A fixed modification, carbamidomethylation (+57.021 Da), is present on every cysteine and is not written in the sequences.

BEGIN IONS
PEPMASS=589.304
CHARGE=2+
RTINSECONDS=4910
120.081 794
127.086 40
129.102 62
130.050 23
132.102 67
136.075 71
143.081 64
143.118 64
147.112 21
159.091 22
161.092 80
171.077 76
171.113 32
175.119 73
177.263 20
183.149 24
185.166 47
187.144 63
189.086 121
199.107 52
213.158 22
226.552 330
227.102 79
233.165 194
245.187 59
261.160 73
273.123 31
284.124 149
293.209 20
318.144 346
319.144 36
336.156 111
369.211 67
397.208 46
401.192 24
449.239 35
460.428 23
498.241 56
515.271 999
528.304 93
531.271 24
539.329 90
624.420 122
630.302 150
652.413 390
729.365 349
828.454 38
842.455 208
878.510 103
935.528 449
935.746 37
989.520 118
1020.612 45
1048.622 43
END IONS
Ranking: {"STFIVDPWGR": "confident, 99%"}
Matched intensity: 58% | Backbone bonds with an ion: 6 of 9 | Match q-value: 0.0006 | Source protein: Nitroreductase (CBS1_09645, A0ABX5QU80) | Position in protein: 110-119 | Taxon: Fervidobacterium changbaicum | Observed mass: 1176.593 Da | Stretches of unproven order: S1-T2, P7-G9
Peak identities: [(120.081, "imm F"), (159.091, "imm W"), (161.092, "a2"), (171.077, "b2-H2O"), (175.119, "y1"), (185.166, "int(IV-CO)"), (189.086, "b2"), (213.158, "int(IV)"), (233.165, "int(FI-CO)"), (261.160, "int(FI)"), (318.144, "b3-H2O"), (336.156, "b3"), (401.192, "y3-NH3"), (449.239, "b4"), (498.241, "y4-NH3"), (515.271, "y4"), (630.302, "y5"), (729.365, "y6"), (842.455, "y7"), (989.520, "y8")]

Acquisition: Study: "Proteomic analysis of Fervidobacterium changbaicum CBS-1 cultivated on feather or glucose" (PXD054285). The sample was taken from Fervidobacterium changbaicum. Enzyme: trypsin. Note that the instrument was Orbitrap Exploris 480.